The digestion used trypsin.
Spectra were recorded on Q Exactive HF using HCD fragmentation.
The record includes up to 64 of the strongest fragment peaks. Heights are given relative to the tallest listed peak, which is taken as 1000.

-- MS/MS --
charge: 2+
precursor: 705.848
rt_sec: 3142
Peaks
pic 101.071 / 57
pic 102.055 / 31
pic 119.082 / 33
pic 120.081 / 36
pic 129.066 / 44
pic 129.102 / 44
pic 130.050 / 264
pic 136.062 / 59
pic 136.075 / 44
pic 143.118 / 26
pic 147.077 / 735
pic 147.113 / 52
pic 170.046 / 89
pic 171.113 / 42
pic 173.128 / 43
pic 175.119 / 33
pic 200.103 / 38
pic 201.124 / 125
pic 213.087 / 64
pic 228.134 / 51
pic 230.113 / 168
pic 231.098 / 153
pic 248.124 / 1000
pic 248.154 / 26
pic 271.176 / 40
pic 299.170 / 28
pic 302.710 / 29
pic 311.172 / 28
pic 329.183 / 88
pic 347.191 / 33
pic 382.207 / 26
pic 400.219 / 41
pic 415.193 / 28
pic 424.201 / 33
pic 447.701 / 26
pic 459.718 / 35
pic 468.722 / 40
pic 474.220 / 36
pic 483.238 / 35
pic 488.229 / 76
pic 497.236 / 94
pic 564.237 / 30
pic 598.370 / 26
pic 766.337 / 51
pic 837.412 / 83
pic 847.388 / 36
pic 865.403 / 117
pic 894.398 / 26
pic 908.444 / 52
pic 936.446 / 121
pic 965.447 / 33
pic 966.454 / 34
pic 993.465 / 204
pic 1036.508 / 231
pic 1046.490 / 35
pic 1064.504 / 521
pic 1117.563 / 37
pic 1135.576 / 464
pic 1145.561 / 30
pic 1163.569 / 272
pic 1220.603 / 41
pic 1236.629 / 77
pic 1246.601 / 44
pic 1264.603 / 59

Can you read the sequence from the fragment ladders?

The precursor is at m/z 705.848, its charge is 2+, and its neutral mass is 1409.681 Da.

y ladder, starting at 19.018 for water plus a proton, read from the C-terminus:
y1 147.077: +128.059 = Q
y2 248.124: +101.047 = T
y3 347.191: +99.067 = V
How far from the last y ion to MH+? 1063.50 = a stretch that the mass alone does not identify

b-ion ladder, read starting at the N-terminus, from a single proton (1.007):
b ion 564.237: +563.230 = a stretch that the mass alone does not identify
b ion 766.337: +202.100 = possibly T + T
b ion 865.403: +99.066 = V
b ion 936.446: +71.043 = A
b ion 993.465: +57.019 = G
b ion 1064.504: +71.039 = A
b ion 1163.569: +99.065 = V
b ion 1264.603: +101.034 = T
MH+ - H2O - last b ion: 128.08 = Q

Reading, N- to C-terminus: [563.230 Da][202.100 Da]VAGAVTQ (unresolved stretches are given as masses).

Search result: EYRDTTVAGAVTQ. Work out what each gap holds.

The gap of 563.230 is EYRD, calculated 563.234.
The gap of 202.100 is TT, calculated 202.095.
Calculated mass 1409.679 Da; observed 1409.681 Da.

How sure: very high, 99%
Fragment assignments: 101.071 imm(Q), 102.055 a1, 129.066 y1-H2O, 130.050 y1-NH3, 136.075 imm(Y), 143.118 VA-CO internal, 147.077 y1, 171.113 VA internal, 173.128 TV-CO internal, 200.103 AGA internal, 201.124 TV internal, 228.134 VAG internal, 230.113 y2-H2O, 231.098 y2-NH3, 248.124 y2, 299.170 VAGA internal, 329.183 y3-H2O, 347.191 y3, 400.219 y4-H2O, 424.201 b7-H2O²⁺, 459.718 b8-H2O²⁺, 468.722 b8²⁺, 488.229 b9-H2O²⁺, 497.236 b9²⁺, 564.237 b4, 766.337 b6, 837.412 a7, 847.388 b7-H2O, 865.403 b7, 908.444 a8, 936.446 b8, 993.465 b9, 1036.508 a10, 1046.490 b10-H2O, 1064.504 b10, 1135.576 a11, 1145.561 b11-H2O, 1163.569 b11, 1236.629 a12, 1246.601 b12-H2O, 1264.603 b12